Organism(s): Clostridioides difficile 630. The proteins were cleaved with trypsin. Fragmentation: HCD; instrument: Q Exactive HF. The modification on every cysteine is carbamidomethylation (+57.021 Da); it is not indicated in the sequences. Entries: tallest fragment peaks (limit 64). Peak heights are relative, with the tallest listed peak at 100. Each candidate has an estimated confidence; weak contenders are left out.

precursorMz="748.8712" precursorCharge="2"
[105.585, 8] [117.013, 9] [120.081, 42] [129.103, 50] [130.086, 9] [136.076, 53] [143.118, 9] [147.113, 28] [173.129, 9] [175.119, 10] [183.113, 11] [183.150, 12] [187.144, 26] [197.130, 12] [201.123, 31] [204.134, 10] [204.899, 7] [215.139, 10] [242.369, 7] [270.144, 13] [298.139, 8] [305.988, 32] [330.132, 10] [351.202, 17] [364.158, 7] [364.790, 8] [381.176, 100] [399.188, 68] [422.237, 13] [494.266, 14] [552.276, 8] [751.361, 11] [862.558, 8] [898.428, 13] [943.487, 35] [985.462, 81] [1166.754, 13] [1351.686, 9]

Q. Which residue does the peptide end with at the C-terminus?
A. It is lysine (K).

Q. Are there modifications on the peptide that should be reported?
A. Yes. What should be reported: cyclisation to pyroglutamate on the N-terminus.

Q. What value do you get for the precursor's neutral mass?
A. From (m/z − 1.00728) × 2 we get 1495.728 Da.

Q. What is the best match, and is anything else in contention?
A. {"[Gln->pyro-Glu]-QSVTISFEEAAFGK": "90%"}

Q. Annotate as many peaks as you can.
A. b4-18 (381.18) | y9 (985.46) | b4 (399.19) | y1-18 (129.10) | immonium F (120.08) | internal-VT (201.12) | y1 (147.11) | internal-TI-28 (187.14) | y3 (351.20) | b5-18 (494.27) | a3 (270.14) | y8 (898.43) | y4 (422.24) | internal-TI-18 (197.13) | y7 (751.36) | internal-VT-18 (183.11) | y2 (204.13) | internal-TI (215.14) | internal-EEA (330.13) | internal-VT-28 (173.13) | y1-17 (130.09) | b3 (298.14)

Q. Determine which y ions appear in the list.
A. y1, y2, y3, y4, y7, y8 and y9.